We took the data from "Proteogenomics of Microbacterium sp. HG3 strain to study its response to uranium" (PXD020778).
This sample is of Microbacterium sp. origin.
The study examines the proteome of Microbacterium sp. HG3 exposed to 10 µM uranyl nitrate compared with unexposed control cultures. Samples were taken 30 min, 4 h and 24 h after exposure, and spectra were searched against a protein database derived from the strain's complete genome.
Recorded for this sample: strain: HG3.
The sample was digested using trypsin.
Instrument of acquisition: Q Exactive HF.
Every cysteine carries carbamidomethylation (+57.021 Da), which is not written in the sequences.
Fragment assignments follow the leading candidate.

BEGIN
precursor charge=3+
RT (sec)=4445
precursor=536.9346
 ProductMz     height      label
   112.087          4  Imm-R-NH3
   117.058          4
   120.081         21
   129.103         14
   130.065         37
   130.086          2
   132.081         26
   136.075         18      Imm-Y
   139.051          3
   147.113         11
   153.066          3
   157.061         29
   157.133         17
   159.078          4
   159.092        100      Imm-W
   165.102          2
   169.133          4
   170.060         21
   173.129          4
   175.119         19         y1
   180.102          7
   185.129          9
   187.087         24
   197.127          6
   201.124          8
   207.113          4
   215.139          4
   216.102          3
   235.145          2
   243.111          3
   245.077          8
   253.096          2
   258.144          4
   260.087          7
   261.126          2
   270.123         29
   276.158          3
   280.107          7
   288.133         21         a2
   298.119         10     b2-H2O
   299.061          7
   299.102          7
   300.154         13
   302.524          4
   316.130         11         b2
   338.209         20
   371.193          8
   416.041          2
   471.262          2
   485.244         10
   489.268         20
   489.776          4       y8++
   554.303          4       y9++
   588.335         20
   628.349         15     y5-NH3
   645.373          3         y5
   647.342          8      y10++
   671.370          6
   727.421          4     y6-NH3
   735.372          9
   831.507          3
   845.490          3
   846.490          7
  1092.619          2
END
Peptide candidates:
1) EWWEAYVTVNRR (prob. 0.90)
Modified residues: none
Calculated monoisotopic mass: 1607.7845 Da
Precursor mass error: -1.6 ppm
Matched intensity: 31%
Order not shown by the fragments: E1-W2, A5-V7, T8-R11